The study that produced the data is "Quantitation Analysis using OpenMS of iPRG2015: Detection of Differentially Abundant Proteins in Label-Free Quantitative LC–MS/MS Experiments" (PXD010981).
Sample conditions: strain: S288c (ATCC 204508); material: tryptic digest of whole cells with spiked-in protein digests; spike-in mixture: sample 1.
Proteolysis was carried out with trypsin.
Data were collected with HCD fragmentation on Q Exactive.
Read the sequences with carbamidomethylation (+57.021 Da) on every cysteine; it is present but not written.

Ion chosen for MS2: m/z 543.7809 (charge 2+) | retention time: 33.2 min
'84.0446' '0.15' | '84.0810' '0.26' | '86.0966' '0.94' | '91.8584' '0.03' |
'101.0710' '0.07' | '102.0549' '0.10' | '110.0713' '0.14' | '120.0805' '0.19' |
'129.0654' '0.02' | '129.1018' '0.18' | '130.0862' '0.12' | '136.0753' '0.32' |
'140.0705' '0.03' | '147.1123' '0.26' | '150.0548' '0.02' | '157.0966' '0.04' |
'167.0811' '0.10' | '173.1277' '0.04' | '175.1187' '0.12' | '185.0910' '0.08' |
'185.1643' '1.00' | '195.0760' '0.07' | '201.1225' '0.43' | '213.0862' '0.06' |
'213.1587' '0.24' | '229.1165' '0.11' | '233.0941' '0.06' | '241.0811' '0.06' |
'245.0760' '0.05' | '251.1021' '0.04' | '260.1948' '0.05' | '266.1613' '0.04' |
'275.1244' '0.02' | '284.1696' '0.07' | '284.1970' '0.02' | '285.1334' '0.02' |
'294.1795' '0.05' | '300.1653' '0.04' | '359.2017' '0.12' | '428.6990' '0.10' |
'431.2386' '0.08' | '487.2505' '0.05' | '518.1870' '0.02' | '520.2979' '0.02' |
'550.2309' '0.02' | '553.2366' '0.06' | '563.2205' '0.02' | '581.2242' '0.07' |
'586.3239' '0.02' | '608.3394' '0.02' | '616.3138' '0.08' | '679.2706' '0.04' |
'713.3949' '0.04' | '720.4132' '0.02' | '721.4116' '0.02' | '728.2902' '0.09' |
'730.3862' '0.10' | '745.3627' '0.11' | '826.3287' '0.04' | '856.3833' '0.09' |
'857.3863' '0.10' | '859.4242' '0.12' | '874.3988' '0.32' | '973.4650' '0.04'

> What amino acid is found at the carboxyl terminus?
Lysine, i.e. K.

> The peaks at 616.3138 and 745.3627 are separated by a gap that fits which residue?
Delta = 129.0489; match: glutamate (E) (residue mass 129.0426).

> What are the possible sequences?
LVEEANHFK [99%]

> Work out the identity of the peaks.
{"84.0446": "Imm-E-H2O", "84.0810": "Imm-K-NH3", "86.0966": "Imm-L/I", "102.0549": "Imm-E", "110.0713": "Imm-H", "120.0805": "Imm-F", "129.1018": "y1-H2O", "130.0862": "y1-NH3", "147.1123": "y1", "185.1643": "a2", "201.1225": "int(VE-CO)", "213.1587": "b2", "229.1165": "int(VE)", "285.1334": "int(HF)", "294.1795": "y2", "428.6990": "y7-H2O++", "431.2386": "y3", "616.3138": "y5", "745.3627": "y6", "856.3833": "y7-H2O", "874.3988": "y7", "973.4650": "y8"}